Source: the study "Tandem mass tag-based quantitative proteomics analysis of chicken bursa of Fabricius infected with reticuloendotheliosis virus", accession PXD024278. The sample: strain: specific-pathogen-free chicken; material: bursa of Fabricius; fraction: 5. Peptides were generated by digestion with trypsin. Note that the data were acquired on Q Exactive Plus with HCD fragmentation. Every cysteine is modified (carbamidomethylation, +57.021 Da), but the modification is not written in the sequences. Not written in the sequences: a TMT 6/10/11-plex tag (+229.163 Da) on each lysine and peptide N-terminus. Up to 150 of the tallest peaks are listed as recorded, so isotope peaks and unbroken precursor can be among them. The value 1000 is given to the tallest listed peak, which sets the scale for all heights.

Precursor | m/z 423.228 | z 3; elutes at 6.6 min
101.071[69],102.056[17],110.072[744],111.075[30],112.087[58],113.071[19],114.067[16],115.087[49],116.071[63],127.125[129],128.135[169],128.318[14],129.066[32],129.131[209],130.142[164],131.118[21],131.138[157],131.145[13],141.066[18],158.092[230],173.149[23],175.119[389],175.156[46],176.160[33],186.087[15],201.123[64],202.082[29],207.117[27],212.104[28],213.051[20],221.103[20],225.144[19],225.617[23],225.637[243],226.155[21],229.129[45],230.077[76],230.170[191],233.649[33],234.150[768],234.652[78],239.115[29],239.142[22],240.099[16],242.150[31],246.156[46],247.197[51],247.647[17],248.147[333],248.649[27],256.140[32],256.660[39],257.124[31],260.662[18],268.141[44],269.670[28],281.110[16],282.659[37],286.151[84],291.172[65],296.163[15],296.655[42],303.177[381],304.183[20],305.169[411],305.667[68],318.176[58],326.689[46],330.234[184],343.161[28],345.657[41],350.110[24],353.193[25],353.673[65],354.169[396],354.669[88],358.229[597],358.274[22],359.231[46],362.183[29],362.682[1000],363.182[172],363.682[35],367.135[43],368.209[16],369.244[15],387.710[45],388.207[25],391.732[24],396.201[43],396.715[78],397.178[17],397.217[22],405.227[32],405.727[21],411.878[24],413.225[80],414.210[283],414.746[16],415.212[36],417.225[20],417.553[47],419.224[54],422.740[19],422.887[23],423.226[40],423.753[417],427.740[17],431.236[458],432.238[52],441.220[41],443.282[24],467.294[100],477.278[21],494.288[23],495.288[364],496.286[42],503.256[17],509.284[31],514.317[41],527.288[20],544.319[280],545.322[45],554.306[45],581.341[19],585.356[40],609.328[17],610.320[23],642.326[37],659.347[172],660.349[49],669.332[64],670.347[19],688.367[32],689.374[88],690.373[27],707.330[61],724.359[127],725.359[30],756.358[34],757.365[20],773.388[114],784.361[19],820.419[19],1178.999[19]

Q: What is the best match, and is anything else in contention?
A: QHNDLQGAR - 0.99

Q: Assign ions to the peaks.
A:
- Q immonium, 101.071
- H immonium, 110.072
- H immonium M+1, 111.075
- R-NH3 immonium, 112.087
- reporter, 127.125
- reporter, 128.135
- int GA, 129.066
- reporter, 129.131
- reporter, 130.142
- reporter, 131.138
- reporter, 131.145
- y1-NH3, 158.092
- y1, 175.119
- int QG, 186.087
- int ND-CO, 202.082
- y2-NH3, 229.129
- int ND, 230.077
- intact tag, 230.170
- b2-H2O^2, 239.142
- int LQ, 242.150
- y2, 246.156
- b2^2, 248.147
- b2^2 M+1, 248.649
- int QGA, 257.124
- y3-NH3, 286.151
- b3-H2O^2, 296.163
- b3-NH3^2, 296.655
- y3, 303.177
- y3 M+1, 304.183
- b3^2, 305.169
- a1, 330.234
- int NDL, 343.161
- b4-H2O^2, 353.673
- b4-NH3^2, 354.169
- b4-NH3^2 M+1, 354.669
- b1, 358.229
- b1 M+1, 359.231
- b4^2, 362.682
- b4^2 M+1, 363.182
- b4^2 M+2, 363.682
- int HND, 367.135
- y4-H2O, 413.225
- y4-NH3, 414.210
- y4-NH3 M+1, 415.212
- precursor-H2O^3, 417.225
- precursor-NH3^3, 417.553
- b5^2, 419.224
- precursor^3, 423.226
- y4, 431.236
- y4 M+1, 432.238
- a2, 467.294
- b2-H2O, 477.278
- b2, 495.288
- b7-NH3^2, 503.256
- y5-NH3, 527.288
- y5, 544.319
- y5 M+1, 545.322
- a3, 581.341
- b3, 609.328
- y6-NH3, 642.326
- y6, 659.347
- y6 M+1, 660.349
- b4-NH3, 707.330
- b4, 724.359
- b4 M+1, 725.359
- y7-NH3, 756.358
- y7-NH3 M+1, 757.365
- y7, 773.388
- b5-NH3, 820.419

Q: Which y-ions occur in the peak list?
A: y1, y2, y3, y4, y5, y6 and y7.

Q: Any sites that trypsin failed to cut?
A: None were missed.

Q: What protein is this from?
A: Coiled-coil and C2 domain-containing protein 1B (A0A8V0XFM8), residues 449 to 457; the same sequence is also encoded elsewhere (other genes: 1).